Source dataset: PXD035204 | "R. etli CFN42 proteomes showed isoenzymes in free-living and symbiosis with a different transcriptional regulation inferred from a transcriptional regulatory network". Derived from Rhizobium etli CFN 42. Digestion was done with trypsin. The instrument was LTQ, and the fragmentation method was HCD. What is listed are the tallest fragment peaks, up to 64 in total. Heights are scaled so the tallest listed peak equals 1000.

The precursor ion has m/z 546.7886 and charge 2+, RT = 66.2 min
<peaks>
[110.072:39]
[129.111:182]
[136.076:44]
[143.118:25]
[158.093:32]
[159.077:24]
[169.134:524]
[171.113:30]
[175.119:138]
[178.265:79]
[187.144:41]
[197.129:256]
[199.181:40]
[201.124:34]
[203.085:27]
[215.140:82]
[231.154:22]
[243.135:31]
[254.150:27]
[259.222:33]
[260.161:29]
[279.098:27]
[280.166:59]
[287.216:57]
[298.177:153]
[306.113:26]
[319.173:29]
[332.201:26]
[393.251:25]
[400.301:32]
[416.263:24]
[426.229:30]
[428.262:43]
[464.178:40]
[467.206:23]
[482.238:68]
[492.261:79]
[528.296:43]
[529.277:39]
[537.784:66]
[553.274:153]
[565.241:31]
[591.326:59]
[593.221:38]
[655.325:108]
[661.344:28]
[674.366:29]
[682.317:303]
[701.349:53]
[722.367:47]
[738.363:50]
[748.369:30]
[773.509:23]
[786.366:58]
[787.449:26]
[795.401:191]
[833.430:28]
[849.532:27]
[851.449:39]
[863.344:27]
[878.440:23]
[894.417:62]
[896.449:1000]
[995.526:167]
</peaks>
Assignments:
175.119: y1
319.173: y3
482.238: y4
553.274: y5
682.317: y6
795.401: y7
896.449: y8
995.526: y9
197.129: b2
298.177: b3
158.093: y1-NH3
878.440: y8-H2O
280.166: b3-H2O
393.251: b4-H2O
169.134: a2
537.784: precursor-H2O²⁺
187.144: internal-TI-CO
201.124: internal-VT
215.140: internal-TI
243.135: internal-IE
136.076: immonium Y
Rank 1: PVTIEAYGSR
Match probability: 0.99
Modified residues: none
Chemical formula: C48H77N13O16
Explained intensity: 65%
Cleavages seen: 8 of 9
Protein's organism: Rhizobium etli
Precursor neutral mass: 1091.563 Da
Cleavage: one end was not made by the enzyme
Residues the ladder does not order: G8-S9